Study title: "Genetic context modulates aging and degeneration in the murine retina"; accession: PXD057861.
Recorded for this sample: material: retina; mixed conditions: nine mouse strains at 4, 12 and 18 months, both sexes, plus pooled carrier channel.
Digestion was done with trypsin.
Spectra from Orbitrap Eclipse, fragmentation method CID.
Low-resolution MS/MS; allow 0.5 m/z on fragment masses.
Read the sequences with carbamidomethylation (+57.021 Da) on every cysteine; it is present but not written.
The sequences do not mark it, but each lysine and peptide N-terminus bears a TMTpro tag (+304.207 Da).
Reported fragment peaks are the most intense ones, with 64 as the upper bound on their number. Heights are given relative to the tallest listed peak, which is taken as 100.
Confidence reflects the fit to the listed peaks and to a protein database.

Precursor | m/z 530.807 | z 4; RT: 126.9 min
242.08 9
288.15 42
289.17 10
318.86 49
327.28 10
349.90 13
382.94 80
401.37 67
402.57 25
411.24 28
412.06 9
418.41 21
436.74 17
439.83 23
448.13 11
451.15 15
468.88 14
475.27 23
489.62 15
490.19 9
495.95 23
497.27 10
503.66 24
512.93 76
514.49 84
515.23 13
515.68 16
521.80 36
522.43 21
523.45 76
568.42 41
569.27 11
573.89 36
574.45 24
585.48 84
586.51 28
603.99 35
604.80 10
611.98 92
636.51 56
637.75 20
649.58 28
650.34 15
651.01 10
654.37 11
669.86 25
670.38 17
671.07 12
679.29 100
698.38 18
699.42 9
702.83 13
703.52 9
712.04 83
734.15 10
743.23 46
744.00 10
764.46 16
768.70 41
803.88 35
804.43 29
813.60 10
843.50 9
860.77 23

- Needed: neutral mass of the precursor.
  2119.199 Da = 4 × (m/z − 1.00728).

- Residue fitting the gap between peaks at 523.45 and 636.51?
  The distance between the peaks is 113.06, which fits the residue mass of leucine or isoleucine (L/I), 113.08.

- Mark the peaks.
  288.15 = y2, 401.37 = y3, 514.49 = y4, 585.48 = y5, 813.60 = y7, 679.29 = y13++, 743.23 = y14++, 523.45 = b2, 636.51 = b3, 764.46 = b4, 568.42 = b8++, 603.99 = b9++, 654.37 = b10++, 712.04 = b11++, 768.70 = b12++, 803.88 = b13++, 860.77 = b14++, 586.51 = y5 iso1

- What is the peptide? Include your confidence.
  AFLQGGQEATDIALLLR (very high, 99%)